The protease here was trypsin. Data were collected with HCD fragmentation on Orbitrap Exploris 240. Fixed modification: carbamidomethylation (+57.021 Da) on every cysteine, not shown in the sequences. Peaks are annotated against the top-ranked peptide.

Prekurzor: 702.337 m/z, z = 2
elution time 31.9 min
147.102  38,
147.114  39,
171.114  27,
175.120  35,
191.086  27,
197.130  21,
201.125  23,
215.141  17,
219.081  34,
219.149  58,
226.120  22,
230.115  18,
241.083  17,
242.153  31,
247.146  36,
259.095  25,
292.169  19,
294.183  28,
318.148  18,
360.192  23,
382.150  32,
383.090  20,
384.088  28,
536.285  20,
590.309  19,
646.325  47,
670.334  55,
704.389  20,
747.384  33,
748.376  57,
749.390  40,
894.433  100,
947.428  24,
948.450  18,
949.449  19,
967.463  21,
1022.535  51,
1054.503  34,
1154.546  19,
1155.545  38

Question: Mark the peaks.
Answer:
147.114,y1 +K
294.183,y2 +F
536.285,y5 +NGA
894.433,y9
1022.535,y10 +K
219.081,b2 +M(+15.99)A
382.150,b3 +Y
318.148,b3-64
191.086,a2

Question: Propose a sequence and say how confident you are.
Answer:
- M(+15.99)AYKGSVDNGAFK, very strong

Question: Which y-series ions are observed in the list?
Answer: y1, y2, y5, y9 and y10.

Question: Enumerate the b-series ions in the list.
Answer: b2 and b3.